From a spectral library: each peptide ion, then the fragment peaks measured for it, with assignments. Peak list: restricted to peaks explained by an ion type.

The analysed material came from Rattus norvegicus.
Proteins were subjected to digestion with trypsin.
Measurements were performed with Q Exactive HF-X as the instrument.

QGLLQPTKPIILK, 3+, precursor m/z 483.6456
230.1500 (I=2975)(internal TK) 242.1500 (I=4044)(internal LQ) 260.2000 (I=5098)(y2) 281.1600 (I=3207)(b3-H2O) 282.1400 (I=1824)(b3-NH3) 292.2100 (I=818)(y5^2)
299.1700 (I=1992)(b3) 324.2300 (I=5109)(internal PII) 327.2000 (I=3429)(internal PTK) 339.2400 (I=776)(internal KPI) 373.2800 (I=2502)(y3) 394.2400 (I=4537)(b4-H2O)
395.2300 (I=2140)(b4-NH3) 437.3100 (I=2003)(internal PIIL) 455.3100 (I=9879)(y8^2) 477.6400 (I=3106)(parent-H2O^3) 486.3700 (I=817)(y4) 510.3300 (I=5402)(y9-H2O^2)
510.8300 (I=7438)(y9-NH3^2) 522.3000 (I=7471)(b5-H2O) 529.8200 (I=820)(b10-H2O^2) 537.3400 (I=1817)(internal PTKPI) 583.4200 (I=9999)(y5) 650.4200 (I=3182)(internal PTKPII)
711.5100 (I=3311)(y6) 812.5600 (I=2909)(y7) 848.5000 (I=1282)(b8-H2O) 909.6100 (I=7416)(y8)
Est. probability: 0.99

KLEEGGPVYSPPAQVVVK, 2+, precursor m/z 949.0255
224.1800 (I=633)(b2-H2O) 228.1700 (I=564)(y2-H2O) 242.1900 (I=529)(b2) 246.1800 (I=3340)(y2) 266.1500 (I=1305)(internal PPA) 311.1700 (I=673)(internal GGPV)
345.2500 (I=3121)(y3) 353.2200 (I=911)(b3-H2O) 371.2300 (I=1283)(b3) 394.2100 (I=4103)(internal PPAQ) 444.3200 (I=1714)(y4) 482.2600 (I=823)(b4-H2O)
493.2800 (I=2383)(internal PPAQV) 500.2700 (I=1307)(b4) 557.2900 (I=566)(b5) 572.3800 (I=716)(y5) 596.3000 (I=890)(b6-H2O) 614.3100 (I=2087)(b6)
663.3400 (I=658)(b13^2) 718.3700 (I=575)(b14-H2O^2) 727.3700 (I=2169)(b14^2) 740.4700 (I=787)(y7) 767.9000 (I=742)(b15-H2O^2) 776.9100 (I=2267)(b15^2)
782.4400 (I=1216)(a8) 810.4400 (I=3079)(b8) 826.4300 (I=525)(b16^2) 837.5200 (I=9999)(y8) 924.5500 (I=3950)(y9) 940.5100 (I=607)(parent-NH3^2)
945.5100 (I=851)(a9) 973.5000 (I=3374)(b9) 1042.5200 (I=1902)(b10-H2O) 1060.5300 (I=8055)(b10) 1087.6100 (I=3173)(y10) 1283.7400 (I=2715)(y12)
1325.6600 (I=1723)(b13) 1340.7600 (I=1290)(y13) 1397.7900 (I=1443)(y14) 1453.7200 (I=1587)(b14) 1526.8400 (I=944)(y15) 1552.8101 (I=1308)(b15)
1651.8600 (I=1480)(b16)
Est. probability: 0.99

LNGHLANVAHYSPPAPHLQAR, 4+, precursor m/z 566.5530
235.1200 (I=1623)(internal PH) 246.1600 (I=1145)(y2) 251.1500 (I=1282)(internal HL) 266.1500 (I=2811)(internal PPA) 285.1600 (I=1347)(b3) 301.1300 (I=1874)(internal HY)
312.6800 (I=2855)(y5^2) 361.2100 (I=6761)(y6^2) 374.2100 (I=2373)(y3) 394.2200 (I=1177)(a4) 422.2200 (I=1608)(b4) 445.2500 (I=1365)(y8^2)
458.5800 (I=1652)(y12^3) 487.3000 (I=6638)(y4) 493.7800 (I=9999)(y9^2) 514.2700 (I=1561)(b10^2) 535.3000 (I=1033)(b5) 537.3000 (I=1408)(y10^2)
587.3000 (I=1101)(b11-NH3^2) 606.3300 (I=1547)(b6) 624.3600 (I=3959)(y5) 639.3200 (I=2593)(b12^2) 679.3300 (I=1518)(b13-NH3^2) 720.3800 (I=1623)(b7)
721.4100 (I=7763)(y6) 792.4400 (I=1470)(y7) 889.5000 (I=5362)(y8) 890.4900 (I=3818)(b9) 986.5500 (I=3576)(y9) 1073.5900 (I=2962)(y10)
1236.6600 (I=1213)(y11)
Est. probability: 0.99

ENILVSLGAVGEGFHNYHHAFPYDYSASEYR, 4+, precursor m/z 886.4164
213.1600 (I=889)(internal LV) 216.1000 (I=735)(a2) 226.0800 (I=4211)(b2-H2O) 242.1500 (I=691)(internal LGA) 244.0900 (I=9999)(b2) 282.1800 (I=969)(internal LVS-H2O)
300.1900 (I=781)(internal LVS) 329.1800 (I=3274)(a3) 338.1800 (I=2187)(y2) 339.1700 (I=5048)(b3-H2O) 341.2200 (I=698)(internal NIL) 357.1800 (I=5898)(b3)
452.2500 (I=2340)(b4-H2O) 470.2600 (I=1258)(b4) 554.2600 (I=709)(y4) 625.2900 (I=838)(y5) 625.7700 (I=936)(y10^2) 699.3100 (I=692)(y11^2)
712.3300 (I=1172)(y6) 803.3600 (I=1075)(y13^2) 875.3900 (I=4091)(y7) 925.4100 (I=1075)(y24^3) 990.4200 (I=1395)(y8) 992.1100 (I=849)(y26^3)
992.4400 (I=1848)(y26^3 isotope) 1078.9700 (I=920)(y17^2) 1153.4800 (I=1476)(y9) 1181.0200 (I=1459)(y19^2) 1250.5300 (I=8442)(y10) 1274.0400 (I=3755)(y21^2)
1323.5800 (I=1821)(y22^2) 1387.6200 (I=1692)(y24^2) 1397.6000 (I=3632)(y11) 1468.6400 (I=2917)(y12) 1605.7000 (I=1405)(y13)
Est. probability: 0.99

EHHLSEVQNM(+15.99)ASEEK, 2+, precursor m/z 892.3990
249.1000 (I=2811)(b2-H2O) 251.1500 (I=4199)(internal HL) 258.1400 (I=2600)(y2-H2O) 267.1100 (I=9999)(b2) 276.1600 (I=2439)(y2) 338.1800 (I=709)(internal HLS)
386.1600 (I=9122)(b3-H2O) 387.1900 (I=680)(y3-H2O) 404.1700 (I=9498)(b3) 492.2300 (I=3086)(y4) 499.2400 (I=1843)(b4-H2O) 517.2500 (I=2694)(b4)
563.2600 (I=2267)(y5) 586.2700 (I=1020)(b5-H2O) 611.2700 (I=724)(b10^2) 646.3000 (I=969)(y6-CH4SO) 710.3100 (I=622)(y6) 715.3100 (I=1114)(b6-H2O)
727.3500 (I=2226)(y13-CH4SO^2) 733.3200 (I=1455)(b6) 750.3500 (I=687)(y13-H2O^2) 750.8500 (I=989)(y13-NH3^2) 759.3500 (I=3319)(y13^2) 795.8800 (I=670)(y14-CH4SO^2)
814.3800 (I=686)(b7-H2O) 824.3400 (I=783)(y7) 827.8700 (I=635)(y14^2) 832.3900 (I=1220)(b7) 860.4000 (I=1677)(parent-CH4SO^2) 883.4000 (I=1819)(parent-H2O^2)
883.8900 (I=1740)(parent-NH3^2) 888.4000 (I=1112)(y8-CH4SO) 935.3700 (I=810)(y8-NH3) 952.4000 (I=1070)(y8) 960.4500 (I=780)(b8) 987.4700 (I=862)(y9-CH4SO)
1051.4800 (I=989)(y9) 1180.5200 (I=718)(y10) 1203.5500 (I=4546)(y11-CH4SO) 1267.5500 (I=4196)(y11) 1316.6300 (I=2464)(y12-CH4SO) 1380.6100 (I=2298)(y12)
1517.6899 (I=1397)(y13)
Est. probability: 0.99